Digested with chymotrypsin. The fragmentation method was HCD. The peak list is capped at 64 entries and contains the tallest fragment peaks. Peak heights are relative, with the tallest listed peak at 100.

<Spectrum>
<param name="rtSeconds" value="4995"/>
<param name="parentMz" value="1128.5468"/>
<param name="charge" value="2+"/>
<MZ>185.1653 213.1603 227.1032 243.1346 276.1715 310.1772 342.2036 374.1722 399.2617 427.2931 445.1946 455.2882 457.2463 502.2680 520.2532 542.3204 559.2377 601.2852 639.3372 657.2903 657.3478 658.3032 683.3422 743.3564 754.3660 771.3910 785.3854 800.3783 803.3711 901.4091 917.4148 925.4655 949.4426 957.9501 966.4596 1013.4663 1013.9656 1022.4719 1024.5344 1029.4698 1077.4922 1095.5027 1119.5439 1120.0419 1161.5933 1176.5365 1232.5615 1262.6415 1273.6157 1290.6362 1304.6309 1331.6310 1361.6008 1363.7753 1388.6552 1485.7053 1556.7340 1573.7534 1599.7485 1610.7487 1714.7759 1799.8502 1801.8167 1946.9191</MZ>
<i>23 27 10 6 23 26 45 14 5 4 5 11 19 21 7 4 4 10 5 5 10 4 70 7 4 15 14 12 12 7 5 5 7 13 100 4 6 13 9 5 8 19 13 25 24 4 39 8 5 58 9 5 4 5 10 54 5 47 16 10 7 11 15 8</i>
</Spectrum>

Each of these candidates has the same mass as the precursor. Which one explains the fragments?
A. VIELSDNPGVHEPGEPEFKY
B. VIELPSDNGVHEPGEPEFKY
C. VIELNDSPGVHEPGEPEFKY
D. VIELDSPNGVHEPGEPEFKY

A

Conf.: very strong
What each peak is:
a2 185.17
b2 213.16
internal EP 227.10
internal IE 243.13
internal FK 276.17
y2 310.18
b3 342.20
internal PEF 374.17
a4 427.29
internal ELSD 445.19
b4 455.29
y3 457.25
internal PEFK 502.27
internal PGVHE 520.25
b5 542.32
b6-H2O 639.34
internal PGEPEF 657.29
b6 657.35
y5 683.34
y13++ 743.36
b7-NH3 754.37
b7 771.39
y14++ 800.38
y16++ 901.41
b9 925.47
y17++ 957.95
y8 966.46
y18-H2O++ 1013.47
y18-NH3++ 1013.97
y18++ 1022.47
b10 1024.53
y9-H2O 1077.49
y9 1095.50
prec-H2O++ 1119.54
prec-NH3++ 1120.04
b11 1161.59
y10 1232.56
a12 1262.64
b12-NH3 1273.62
b12 1290.64
y11 1331.63
y12 1388.66
y13 1485.71
b15-NH3 1556.73
b15 1573.75
y14 1599.75
y15 1714.78
b17 1799.85
y16 1801.82
b18 1946.92